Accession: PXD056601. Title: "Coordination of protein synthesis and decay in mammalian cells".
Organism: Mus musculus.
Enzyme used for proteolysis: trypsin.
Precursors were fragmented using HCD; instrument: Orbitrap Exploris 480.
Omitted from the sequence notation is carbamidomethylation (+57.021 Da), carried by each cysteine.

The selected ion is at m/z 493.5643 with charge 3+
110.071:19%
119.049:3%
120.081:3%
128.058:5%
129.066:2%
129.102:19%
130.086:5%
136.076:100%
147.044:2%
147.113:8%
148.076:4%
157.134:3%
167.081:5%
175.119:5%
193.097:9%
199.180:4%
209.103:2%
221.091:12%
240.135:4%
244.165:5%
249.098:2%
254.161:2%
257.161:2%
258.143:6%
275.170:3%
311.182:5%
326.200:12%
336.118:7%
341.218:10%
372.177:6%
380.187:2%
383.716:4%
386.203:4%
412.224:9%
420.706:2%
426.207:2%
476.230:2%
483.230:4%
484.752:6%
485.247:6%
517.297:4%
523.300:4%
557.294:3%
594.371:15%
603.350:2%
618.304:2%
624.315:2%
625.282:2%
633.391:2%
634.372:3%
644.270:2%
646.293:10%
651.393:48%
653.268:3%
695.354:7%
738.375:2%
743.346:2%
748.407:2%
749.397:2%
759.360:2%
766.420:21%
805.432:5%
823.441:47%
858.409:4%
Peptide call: QMEKDNSELEQK
Assignment confidence: 90%
Elemental formula: C59H99N17O25S | Calculated mass: 1477.6719 Da | Error: -0.5 ppm | Matched intensity: 10% | Protein match: DNA repair protein RAD50 (Rad50, P70388) | Position in protein: 281-292 | Taxon: Mus musculus | Observed mass: 1477.671 Da
Labelled peaks:
* 129.102 = y1-H2O+
* 130.086 = y1-NH3+
* 147.113 = y1+
* 257.161 = y2-H2O+
* 258.143 = y2-NH3+
* 275.170 = y2+
* 386.203 = y3-H2O+
* 517.297 = y4+
Likely co-fragmented peptide: YGDGPRPPK, charge 2, m/z 493.76; its peaks: b2+ 221.091, y2+ 244.165, b3+ 336.118, y3+ 341.218, y5+ 594.371, b6+ 646.293, y6+ 651.393, b7+ 743.346, y7+ 766.420, y8+ 823.441